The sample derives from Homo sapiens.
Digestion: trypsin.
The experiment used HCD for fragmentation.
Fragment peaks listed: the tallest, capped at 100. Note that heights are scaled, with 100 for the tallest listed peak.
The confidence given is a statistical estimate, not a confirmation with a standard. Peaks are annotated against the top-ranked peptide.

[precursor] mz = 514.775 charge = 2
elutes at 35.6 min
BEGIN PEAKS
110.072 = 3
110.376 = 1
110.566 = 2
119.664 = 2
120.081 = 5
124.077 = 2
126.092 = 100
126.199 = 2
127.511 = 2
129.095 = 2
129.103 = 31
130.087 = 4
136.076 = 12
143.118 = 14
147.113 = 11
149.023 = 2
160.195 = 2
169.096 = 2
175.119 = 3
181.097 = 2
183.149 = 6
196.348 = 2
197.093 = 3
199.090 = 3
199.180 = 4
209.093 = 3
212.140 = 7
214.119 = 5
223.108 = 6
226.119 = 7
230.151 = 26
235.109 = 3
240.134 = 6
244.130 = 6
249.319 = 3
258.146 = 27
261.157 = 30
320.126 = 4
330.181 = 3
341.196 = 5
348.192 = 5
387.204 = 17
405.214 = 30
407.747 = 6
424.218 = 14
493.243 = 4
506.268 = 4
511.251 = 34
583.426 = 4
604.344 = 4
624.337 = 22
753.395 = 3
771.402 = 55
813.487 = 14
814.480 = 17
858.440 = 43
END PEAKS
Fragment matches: 120.081 immonium F, 129.103 y_1-H2O, 130.087 y_1-NH3, 136.076 immonium Y, 143.118 a_1, 147.113 y_1, 230.151 a_2, 235.109 int. SF, 240.134 b_2-H2O, 244.130 y_2-NH3, 258.146 b_2, 261.157 y_2, 330.181 int. SFL-H2O, 348.192 int. SFL, 387.204 b_3-H2O, 405.214 b_3, 424.218 y_3, 493.243 y_4-H2O, 506.268 prec-NH3++, 511.251 y_4, 624.337 y_5, 753.395 y_6-H2O, 771.402 y_6, 858.440 y_7
Call: [Acetyl]-KSFLSYNK (fairly high)
Chemical formula: C48H73N11O14; Calculated mass: 1027.5338 Da; Matched intensity: 64%; Cleavages seen: 7 of 7; Protein: RUN and FYVE domain-containing protein 2 (RUFY2, Q8WXA3); Residues: 62-69; Organism: Homo sapiens; Measured neutral mass: 1027.535 Da; Order taken from the database: none